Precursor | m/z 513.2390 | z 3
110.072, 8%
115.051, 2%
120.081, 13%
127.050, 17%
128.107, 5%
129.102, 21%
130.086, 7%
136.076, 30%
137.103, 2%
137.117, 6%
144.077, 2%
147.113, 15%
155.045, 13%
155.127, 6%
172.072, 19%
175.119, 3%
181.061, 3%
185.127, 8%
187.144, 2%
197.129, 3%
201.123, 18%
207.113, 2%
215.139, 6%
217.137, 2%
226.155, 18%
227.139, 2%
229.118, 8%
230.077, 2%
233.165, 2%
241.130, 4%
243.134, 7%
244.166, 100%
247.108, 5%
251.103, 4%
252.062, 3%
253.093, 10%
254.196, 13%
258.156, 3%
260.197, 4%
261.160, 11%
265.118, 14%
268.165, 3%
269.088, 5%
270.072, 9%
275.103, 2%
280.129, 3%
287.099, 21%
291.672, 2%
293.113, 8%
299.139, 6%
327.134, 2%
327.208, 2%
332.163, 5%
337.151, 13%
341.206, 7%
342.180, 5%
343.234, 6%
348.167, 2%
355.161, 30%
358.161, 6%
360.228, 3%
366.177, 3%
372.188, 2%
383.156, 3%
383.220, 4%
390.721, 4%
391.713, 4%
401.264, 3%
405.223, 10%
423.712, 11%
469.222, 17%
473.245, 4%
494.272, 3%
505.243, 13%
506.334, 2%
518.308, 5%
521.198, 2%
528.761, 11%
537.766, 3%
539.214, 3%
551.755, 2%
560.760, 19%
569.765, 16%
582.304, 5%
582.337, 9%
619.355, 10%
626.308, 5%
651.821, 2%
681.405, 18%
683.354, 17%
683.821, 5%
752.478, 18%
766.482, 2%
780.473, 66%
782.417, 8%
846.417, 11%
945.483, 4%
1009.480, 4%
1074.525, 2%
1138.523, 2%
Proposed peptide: GNDIEYYTIHM[+15.9949]R[+10.0083] (confident)
Intensity explained: 35%
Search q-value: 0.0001
Protein's organism: Drosophila melanogaster
Residues whose order the peaks leave open: G1-N2
Fragment annotation: 110.072 imm. H | 136.076 imm. Y | 144.077 a2 | 155.045 b2-NH3 | 172.072 b2 | 185.127 y1 | 268.165 y2-CH4SO | 269.088 b3-H2O | 270.072 b3-NH3 | 287.099 b3 | 332.163 y2 | 342.180 y5(2+) | 358.161 int(DIE) | 383.156 b4-NH3 | 391.713 y6-CH4SO(2+) | 405.223 y3-CH4SO | 423.712 y6(2+) | 469.222 y3 | 473.245 y7-CH4SO(2+) | 505.243 y7(2+) | 518.308 y4-CH4SO | 537.766 y8-CH4SO(2+) | 560.760 y8-H2O(2+) | 569.765 y8(2+) | 582.304 y4 | 619.355 y5-CH4SO | 626.308 y9(2+) | 651.821 y10-CH4SO(2+) | 683.354 y5 | 683.821 y10(2+) | 782.417 y6-CH4SO | 846.417 y6 | 945.483 y7-CH4SO | 1009.480 y7 | 1074.525 y8-CH4SO | 1138.523 y8

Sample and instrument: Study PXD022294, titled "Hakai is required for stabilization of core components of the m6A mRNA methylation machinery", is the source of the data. The sample was prepared from Drosophila melanogaster. Sample details: strain: S2R+; material: cells; silac mix: Hakai knockdown (heavy) vs lacZ control knockdown (light), forward. Digestion enzyme: trypsin. Run on Q Exactive Plus, fragmented with HCD.